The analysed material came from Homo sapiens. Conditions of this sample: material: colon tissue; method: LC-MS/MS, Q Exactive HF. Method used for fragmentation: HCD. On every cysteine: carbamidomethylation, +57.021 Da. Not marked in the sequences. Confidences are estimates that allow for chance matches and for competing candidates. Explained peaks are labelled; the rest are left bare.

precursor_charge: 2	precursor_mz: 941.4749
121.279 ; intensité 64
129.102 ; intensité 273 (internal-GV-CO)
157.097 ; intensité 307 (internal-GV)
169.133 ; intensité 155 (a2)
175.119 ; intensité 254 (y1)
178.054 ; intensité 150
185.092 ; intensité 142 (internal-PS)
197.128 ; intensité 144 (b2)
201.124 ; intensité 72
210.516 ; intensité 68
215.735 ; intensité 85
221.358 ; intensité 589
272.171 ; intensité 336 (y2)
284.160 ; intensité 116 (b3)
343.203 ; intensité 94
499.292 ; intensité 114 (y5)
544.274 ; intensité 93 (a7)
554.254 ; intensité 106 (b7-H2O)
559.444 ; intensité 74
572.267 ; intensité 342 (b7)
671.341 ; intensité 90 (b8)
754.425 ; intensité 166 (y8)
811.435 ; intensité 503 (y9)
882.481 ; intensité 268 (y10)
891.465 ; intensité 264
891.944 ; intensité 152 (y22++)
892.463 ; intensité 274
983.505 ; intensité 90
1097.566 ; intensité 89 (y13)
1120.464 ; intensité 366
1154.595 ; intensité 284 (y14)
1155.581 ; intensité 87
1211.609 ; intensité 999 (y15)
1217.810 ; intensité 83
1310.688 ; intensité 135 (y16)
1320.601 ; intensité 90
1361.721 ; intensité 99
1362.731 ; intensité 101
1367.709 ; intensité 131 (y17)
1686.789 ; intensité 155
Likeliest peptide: VPSSGSGVGGGGTAGPGTGGLPR
Confidence: 99%
Other candidates: none
PTMs: none; Bonds covered: 14 of 22; Protein's organism: Homo sapiens; Measured neutral mass: 1880.935 Da; Order taken from the database: S4-S6, G11-T13, P16-T18, G19-L21